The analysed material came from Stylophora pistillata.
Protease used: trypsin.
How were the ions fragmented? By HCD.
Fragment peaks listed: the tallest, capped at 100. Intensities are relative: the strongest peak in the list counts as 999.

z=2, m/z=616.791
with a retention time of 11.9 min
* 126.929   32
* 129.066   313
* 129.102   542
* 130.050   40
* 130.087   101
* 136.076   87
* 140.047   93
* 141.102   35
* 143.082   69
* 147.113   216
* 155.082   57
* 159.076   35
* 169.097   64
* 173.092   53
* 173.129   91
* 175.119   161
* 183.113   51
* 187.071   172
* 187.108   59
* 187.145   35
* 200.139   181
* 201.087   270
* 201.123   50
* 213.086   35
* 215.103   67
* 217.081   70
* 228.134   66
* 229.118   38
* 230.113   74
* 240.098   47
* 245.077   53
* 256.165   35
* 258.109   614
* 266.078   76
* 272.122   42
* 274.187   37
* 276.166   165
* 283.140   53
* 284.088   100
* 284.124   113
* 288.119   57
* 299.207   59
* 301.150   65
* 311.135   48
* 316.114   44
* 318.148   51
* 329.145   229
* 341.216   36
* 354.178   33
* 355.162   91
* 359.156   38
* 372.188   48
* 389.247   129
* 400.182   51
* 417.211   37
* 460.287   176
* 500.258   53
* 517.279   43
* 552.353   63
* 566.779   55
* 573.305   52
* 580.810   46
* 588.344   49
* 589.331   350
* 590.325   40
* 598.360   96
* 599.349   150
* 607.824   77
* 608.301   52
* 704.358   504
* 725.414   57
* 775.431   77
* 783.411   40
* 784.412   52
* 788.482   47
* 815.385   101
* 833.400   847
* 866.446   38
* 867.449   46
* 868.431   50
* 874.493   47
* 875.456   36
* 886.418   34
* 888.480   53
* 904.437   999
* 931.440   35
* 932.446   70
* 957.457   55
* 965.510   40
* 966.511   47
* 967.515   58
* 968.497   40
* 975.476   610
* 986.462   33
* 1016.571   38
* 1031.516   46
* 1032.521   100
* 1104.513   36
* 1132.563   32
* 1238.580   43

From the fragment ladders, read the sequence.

A precursor at m/z 616.791 with charge 2+ means a neutral mass of 1231.567 Da.

The y ladder begins at 19.018 (water plus a proton) and is read from the C-terminus:
y1 175.119: +156.101 = R
y2 276.166: +101.047 = T
y3 389.247: +113.081 = L/I
y4 460.287: +71.040 = A
y5 589.331: +129.044 = E
y6 704.358: +115.027 = D
y7 833.400: +129.042 = E
y8 904.437: +71.037 = A
y9 975.476: +71.039 = A
y10 1104.513: +129.037 = E
MH+ minus the last y ion: 128.06 = possibly Q, or A + G

b ladder, read from the N-terminal end, beginning with a proton (1.007):
b(n) 129.066: +128.059 = possibly Q, or A + G
b(n) 258.109: +129.043 = E
b(n) 329.145: +71.036 = A
b(n) 400.182: +71.037 = A

From these steps alone: (128.059 Da)EAAEDEALTR. L is written for L/I.

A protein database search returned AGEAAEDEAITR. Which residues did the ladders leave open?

AG weighs 128.059, for the gap of 128.059.
Calculated mass 1231.568 Da; observed 1231.567 Da.

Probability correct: 0.99
Labelled peaks: b2 129.066, int AA 143.082, int GE-CO 159.076, int EA-CO 173.092, y1 175.119, int GE 187.071, int EA 201.087, int ED-CO 217.081, a3 230.113, b3-H2O 240.098, int ED 245.077, b3 258.109, int EAA 272.122, y2 276.166, a4 301.150, b4-H2O 311.135, int AED 316.114, b4 329.145, a5 372.188, y3 389.247, b5 400.182, y4 460.287, y5 589.331, y6 704.358, y7-H2O 815.385, y7 833.400, y8-H2O 886.418, y8 904.437, y9-H2O 957.457, y9 975.476, y10 1104.513